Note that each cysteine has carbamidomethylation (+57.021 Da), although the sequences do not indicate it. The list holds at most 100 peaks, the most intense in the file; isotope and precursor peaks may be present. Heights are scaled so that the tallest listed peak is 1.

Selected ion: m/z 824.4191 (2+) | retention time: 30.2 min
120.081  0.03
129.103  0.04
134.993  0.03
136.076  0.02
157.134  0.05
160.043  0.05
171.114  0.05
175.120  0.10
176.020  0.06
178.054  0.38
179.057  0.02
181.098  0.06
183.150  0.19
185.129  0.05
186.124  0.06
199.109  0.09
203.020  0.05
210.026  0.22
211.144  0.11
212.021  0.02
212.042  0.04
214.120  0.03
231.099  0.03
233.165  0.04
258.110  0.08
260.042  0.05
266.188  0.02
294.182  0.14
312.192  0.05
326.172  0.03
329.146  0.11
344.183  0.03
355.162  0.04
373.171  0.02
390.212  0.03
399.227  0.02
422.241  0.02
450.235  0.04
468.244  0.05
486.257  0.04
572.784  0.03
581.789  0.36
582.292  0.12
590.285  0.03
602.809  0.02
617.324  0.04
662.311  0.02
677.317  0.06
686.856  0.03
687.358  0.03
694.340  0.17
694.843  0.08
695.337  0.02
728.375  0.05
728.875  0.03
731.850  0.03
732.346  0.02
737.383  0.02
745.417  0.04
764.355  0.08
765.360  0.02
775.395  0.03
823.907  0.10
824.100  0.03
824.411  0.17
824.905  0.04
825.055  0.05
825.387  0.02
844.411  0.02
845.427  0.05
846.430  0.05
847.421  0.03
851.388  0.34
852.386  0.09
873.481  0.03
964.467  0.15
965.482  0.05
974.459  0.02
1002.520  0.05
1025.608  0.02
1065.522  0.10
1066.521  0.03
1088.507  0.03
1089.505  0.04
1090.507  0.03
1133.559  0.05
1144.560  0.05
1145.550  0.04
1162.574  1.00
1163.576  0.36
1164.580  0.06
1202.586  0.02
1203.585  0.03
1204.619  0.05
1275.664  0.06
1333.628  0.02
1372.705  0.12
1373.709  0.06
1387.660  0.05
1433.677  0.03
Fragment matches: y_11 1162.574 | y_11 isotope 1163.576 | y_11++ 581.789 | y_8 851.388 | internal-PL-CO 183.150 | precursor++ 824.411 | y_9 964.467 | internal-TPL-H2O 294.182 | y_13 1372.705 | y_11++ isotope 582.292 | internal-PL 211.144 | y_1 175.120 | y_10 1065.522 | internal-TP 199.109 | y_8 isotope 852.386 | y_7 764.355 | b_3-H2O 258.110 | y_12 1275.664 | internal-TP-H2O 181.098 | y_13 isotope 1373.709 | y_11 2nd isotope 1164.580 | y_6 677.317 | internal-TPL 312.192 | internal-TP-CO 171.114 | y_11-H2O 1144.560 | b_5-H2O 468.244 | y_14-H2O++ 728.375 | b_4-H2O 355.162 | b_5 486.257 | y_14-H2O++ isotope 728.875 | y_13++ 686.856 | y_5 590.285 | y_11-H2O++ 572.784 | y_3 390.212 | y_10 isotope 1066.521 | y_13++ isotope 687.358 | y_7 isotope 765.360 | internal-STPL 399.227 | b_4 373.171 | y_14++ 737.383
Candidates:
#1 SSTPLPTISSSAENTR - high
Modified residues: none
Calculated mass: 1646.8111 Da
Precursor error: +7.6 ppm
Cleavages seen: 12 of 15
From protein: Lamina-associated polypeptide 2, isoform alpha (TMPO, P42166)
Protein's organism: Homo sapiens
Observed mass: 1646.824 Da

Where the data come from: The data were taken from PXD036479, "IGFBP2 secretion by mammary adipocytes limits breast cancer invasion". Sample from Homo sapiens. Sample conditions: material: conditioned medium; extract: GFP-trap immunoprecipitation after DTBP cross-linking. Proteolysis: trypsin. Acquired on Q Exactive HF with HCD.